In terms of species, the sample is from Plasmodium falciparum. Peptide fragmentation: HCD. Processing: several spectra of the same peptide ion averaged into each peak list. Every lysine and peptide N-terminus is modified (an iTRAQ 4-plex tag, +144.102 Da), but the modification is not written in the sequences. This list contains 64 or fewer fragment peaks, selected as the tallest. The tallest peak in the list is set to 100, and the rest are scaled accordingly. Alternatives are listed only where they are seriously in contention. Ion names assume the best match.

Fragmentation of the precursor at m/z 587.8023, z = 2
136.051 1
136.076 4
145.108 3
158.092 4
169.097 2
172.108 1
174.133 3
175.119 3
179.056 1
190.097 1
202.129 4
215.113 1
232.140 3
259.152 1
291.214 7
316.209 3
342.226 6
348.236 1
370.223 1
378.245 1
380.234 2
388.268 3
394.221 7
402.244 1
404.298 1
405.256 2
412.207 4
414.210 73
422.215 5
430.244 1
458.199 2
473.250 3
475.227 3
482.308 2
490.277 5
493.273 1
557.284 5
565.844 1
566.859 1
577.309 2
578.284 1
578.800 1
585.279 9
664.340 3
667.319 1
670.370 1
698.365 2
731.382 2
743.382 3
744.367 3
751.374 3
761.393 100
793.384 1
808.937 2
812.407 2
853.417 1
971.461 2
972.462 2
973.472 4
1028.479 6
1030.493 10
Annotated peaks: 175.12 is y1 +R, 490.28 is y4 +PAF, 577.31 is y5 +S, 664.34 is y6 +S, 761.39 is y7 +P, 973.47 is y9 +PD, 202.13 is b1 +G, 414.21 is b3 +PD, 853.42 is b8, 158.09 is y1-NH3, 473.25 is y4-NH3, 743.38 is y7-H2O, 744.37 is y7-NH3, 667.32 is b6-H2O, 174.13 is a1, 578.80 is prec-H2O^2, 169.10 is int(PA), 145.11 is whole tag
Sequence: GPDPSSPAFR (confidence 0.99)
Mods: only the fixed ones
Monoisotopic mass: 1173.5900 Da